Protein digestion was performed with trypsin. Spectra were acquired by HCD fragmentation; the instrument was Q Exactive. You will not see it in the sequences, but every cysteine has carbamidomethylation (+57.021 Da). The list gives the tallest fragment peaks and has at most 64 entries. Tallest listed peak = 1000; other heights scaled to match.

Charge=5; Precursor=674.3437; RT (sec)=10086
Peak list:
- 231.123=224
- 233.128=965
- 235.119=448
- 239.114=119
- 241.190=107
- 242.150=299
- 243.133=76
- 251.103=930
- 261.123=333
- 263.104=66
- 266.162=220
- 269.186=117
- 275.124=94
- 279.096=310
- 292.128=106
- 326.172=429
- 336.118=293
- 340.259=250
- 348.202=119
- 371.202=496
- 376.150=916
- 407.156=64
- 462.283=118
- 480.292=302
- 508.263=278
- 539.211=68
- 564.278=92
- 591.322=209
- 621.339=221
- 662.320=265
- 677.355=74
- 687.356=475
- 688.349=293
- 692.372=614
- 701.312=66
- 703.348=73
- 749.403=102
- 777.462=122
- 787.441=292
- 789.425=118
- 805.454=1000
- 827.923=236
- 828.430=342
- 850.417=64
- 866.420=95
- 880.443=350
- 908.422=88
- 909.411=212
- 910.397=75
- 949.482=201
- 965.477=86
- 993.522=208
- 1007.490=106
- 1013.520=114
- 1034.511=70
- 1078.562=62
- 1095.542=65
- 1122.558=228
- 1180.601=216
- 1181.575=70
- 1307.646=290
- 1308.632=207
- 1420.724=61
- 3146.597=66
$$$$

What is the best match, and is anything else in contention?
1) KHTLPDLPYDYGALEPHINAEIMQLHHSK, 99%

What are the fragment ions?
b7 = 805.45 | int. PYD = 376.15 | b6 = 692.37 | y3 = 371.20 | int. LPD = 326.17 | y7 = 880.44 | y14^2 iso1 = 828.43 | b4 = 480.29 | int. GAL = 242.15 | int. DYG = 336.12 | b7-H2O = 787.44 | y11 = 1307.65 | y4 = 508.26 | int. PHINAE = 662.32 | y14^2 = 827.92 | y9 = 1122.56 | y5 = 621.34 | b2 = 266.16 | b10 = 1180.60 | y8 = 993.52 | a7 = 777.46 | int. PHI = 348.20 | b4-H2O = 462.28 | int. YGA = 292.13 | y6 = 749.40 | b17-H2O^2 = 965.48 | int. PYDY = 539.21 | int. PDLPYD = 701.31 | int. DYGA = 407.16 | y12 = 1420.72

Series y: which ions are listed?
y3, y4, y5, y6, y7, y8, y9, y11, y12 and y14.

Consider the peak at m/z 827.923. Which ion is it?
m/z 827.923 is due to y14^2, that is, the last 14 residues (PHINAEIMQLHHSK), charge 2+.